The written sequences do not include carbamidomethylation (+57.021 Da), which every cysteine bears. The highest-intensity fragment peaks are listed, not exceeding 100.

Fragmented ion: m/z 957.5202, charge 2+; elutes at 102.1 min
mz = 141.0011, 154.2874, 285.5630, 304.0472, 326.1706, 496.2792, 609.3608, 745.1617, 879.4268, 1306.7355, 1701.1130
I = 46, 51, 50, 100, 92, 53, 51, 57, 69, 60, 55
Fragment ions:
| m/z | ion |
|---|---|
| 326.17 | b3 |
| 496.28 | b5 |
| 609.36 | b6 |
| 879.43 | y7 |
Rank 1: PLDVALVLDVPFEDLMK (90%)
Modifications: none
Chemical formula: C89H144N18O26S
Error: +2.0 ppm
Matched intensity: 39%
Cleavages seen: 4 of 16
Source protein: Adenylate kinase (adk, A0A2R4W2F9)
Observed mass: 1913.026 Da
Order not fixed by the main ion series: P1-D3, V4-A5, V7-V10, P11-K17

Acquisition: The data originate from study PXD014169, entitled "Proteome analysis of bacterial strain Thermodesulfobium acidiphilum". Material from Thermodesulfobium acidiphilum was analysed. Conditions of this sample: run type: fraction series; strain: 3127-1; material: cells; extract: tryptic peptides, SCX fractionated. Enzymatic digestion was performed using trypsin. The instrument in this experiment was Q Exactive; ions were fragmented by HCD.